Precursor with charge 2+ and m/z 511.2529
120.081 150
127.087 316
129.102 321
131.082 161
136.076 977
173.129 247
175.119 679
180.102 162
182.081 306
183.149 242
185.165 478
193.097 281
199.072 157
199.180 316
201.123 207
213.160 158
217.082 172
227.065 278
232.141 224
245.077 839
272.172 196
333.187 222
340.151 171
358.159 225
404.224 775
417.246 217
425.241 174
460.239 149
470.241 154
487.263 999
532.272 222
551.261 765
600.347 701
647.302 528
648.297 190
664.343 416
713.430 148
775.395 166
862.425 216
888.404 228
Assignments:
- 175.119: y(1)
- 232.141: y(2)
- 333.187: y(3)
- 404.224: y(4)
- 551.261: y(5)
- 664.343: y(6)
- 245.077: b(2)
- 358.159: b(3)
- 487.263: y(5)-CH4SO
- 600.347: y(6)-CH4SO
- 713.430: y(7)-CH4SO
- 227.065: b(2)-H2O
- 340.151: b(3)-H2O
- 217.082: a(2)
Possible sequences:
1. EDIIM[+15.9949]ATGR 0.80
2. EDLIM[+15.9949]ATGR 0.20
Observed mass: 1020.491 Da

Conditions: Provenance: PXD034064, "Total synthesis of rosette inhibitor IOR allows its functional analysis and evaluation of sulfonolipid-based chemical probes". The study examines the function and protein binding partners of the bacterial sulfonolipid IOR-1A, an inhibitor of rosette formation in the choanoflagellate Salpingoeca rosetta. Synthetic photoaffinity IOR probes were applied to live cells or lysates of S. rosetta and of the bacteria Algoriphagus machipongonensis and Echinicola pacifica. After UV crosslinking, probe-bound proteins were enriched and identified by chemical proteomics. The protease here was trypsin.